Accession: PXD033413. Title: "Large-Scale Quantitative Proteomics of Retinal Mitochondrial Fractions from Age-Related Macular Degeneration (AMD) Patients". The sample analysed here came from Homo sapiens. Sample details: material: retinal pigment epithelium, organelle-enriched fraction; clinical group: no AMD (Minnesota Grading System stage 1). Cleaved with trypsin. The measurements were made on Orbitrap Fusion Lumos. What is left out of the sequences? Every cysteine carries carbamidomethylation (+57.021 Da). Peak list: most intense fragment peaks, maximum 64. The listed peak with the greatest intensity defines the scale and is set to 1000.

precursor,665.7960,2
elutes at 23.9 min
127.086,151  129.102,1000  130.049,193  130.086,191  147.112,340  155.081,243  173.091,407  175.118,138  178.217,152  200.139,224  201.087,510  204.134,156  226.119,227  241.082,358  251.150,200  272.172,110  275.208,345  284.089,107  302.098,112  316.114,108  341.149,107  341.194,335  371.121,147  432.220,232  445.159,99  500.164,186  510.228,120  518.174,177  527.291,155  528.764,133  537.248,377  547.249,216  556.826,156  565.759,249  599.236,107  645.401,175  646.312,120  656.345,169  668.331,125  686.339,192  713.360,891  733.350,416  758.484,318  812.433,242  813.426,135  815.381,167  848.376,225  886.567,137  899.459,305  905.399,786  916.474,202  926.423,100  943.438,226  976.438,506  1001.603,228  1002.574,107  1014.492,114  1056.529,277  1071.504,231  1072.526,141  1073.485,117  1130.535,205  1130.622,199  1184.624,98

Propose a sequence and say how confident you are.
* AEGPAGDSVDAEGR | firm

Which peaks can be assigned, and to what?
- 905.40: y9
- 201.09: b2
- 976.44: y10
- 733.35: y7
- 173.09: a2
- 537.25: y11^2+
- 565.76: y12^2+
- 432.22: y4
- 226.12: GPA internal
- 848.38: y8
- 547.25: y5
- 175.12: y1
- 646.31: y6
- 1073.49: y11
- 316.11: DAE internal
- 341.15: PAGD internal

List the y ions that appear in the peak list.
y1, y4, y5, y6, y7, y8, y9, y10, y11 and y12.